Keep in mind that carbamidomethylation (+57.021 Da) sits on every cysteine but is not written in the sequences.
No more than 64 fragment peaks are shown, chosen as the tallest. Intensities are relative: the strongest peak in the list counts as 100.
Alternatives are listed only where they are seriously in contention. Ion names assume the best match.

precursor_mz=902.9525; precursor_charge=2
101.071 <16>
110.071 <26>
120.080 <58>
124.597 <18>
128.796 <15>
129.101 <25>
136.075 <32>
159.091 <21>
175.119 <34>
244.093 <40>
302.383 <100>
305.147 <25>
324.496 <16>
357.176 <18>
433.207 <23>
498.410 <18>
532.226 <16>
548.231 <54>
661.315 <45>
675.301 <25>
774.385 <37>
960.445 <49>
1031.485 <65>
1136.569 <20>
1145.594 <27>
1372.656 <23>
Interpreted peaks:
- b4+, 548.231
- y7+, 960.445
- b5+, 661.315
- QD internal, 244.093
- b6+, 774.385
- y1+, 175.119
- immonium Y, 136.075
- b2+, 305.147
- y5+, 675.301
- b3+, 433.207
- y11+, 1372.656
- immonium W, 159.091
- LQD internal, 357.176
- immonium Q, 101.071
Candidates:
  [Formyl]-YLQDLLAWVEENQR: 90%
Formula: C81H121N21O26
Precursor mass error: +6.2 ppm
Source protein: Plectin (Plec, Q9QXS1)
Location: 669-682
Stretches of unproven order: Y1-L2, W8-V9, E10-Q13

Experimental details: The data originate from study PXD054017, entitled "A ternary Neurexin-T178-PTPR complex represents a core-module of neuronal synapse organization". Organisms in this study: Mus musculus and Rattus norvegicus. Sample conditions: material: brain membrane fraction; treatment: none (input membranes); method: Q Exactive HF-X, HCD top25. Protease for the digest: trypsin. Fragmentation mode: HCD.